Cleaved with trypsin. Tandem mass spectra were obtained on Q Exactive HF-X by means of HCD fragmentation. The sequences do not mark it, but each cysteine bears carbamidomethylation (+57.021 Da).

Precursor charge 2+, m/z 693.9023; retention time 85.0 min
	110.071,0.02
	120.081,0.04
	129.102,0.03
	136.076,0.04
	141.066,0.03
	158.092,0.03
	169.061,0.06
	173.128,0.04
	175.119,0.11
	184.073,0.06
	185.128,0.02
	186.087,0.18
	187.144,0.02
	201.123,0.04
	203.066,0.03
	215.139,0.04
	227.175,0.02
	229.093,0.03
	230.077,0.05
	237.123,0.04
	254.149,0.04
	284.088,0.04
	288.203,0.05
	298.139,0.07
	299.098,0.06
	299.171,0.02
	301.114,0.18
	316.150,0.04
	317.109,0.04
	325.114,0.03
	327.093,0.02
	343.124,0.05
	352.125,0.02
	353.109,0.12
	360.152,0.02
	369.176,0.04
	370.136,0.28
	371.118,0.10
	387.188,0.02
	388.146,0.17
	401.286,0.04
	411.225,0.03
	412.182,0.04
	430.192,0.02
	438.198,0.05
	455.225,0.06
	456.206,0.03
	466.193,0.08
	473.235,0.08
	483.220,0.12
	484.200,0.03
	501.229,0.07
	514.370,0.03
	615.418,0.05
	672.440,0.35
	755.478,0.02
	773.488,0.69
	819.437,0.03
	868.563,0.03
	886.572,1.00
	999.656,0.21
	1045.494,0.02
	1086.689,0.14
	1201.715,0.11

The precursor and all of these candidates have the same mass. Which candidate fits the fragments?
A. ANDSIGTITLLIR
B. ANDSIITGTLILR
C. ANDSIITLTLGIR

Chosen: B (ANDSIITGTLILR). Matched b and y ions by option: 13 for A, 15 for B and 12 for C.

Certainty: secure
Interpreted peaks: a2 (158.092), b2-NH3 (169.061), int SI-CO (173.128), y1 (175.119), b2 (186.087), int IT-CO (187.144), int SI (201.123), int DS (203.066), int IT (215.139), int II (227.175), int ND (230.077), b3-NH3 (284.088), y2 (288.203), int DSI-H2O (298.139), int NDS-H2O (299.098), b3 (301.114), int DSI (316.150), int NDS (317.109), a4 (360.152), b4-H2O (370.136), b4-NH3 (371.118), b4 (388.146), y3 (401.286), int NDSI (430.192), a5 (473.235), b5-H2O (483.220), b5-NH3 (484.200), b5 (501.229), y4 (514.370), y5 (615.418), y6 (672.440), y7-H2O (755.478), y7 (773.488), y8-H2O (868.563), y8 (886.572), y9 (999.656), y10 (1086.689), y11 (1201.715)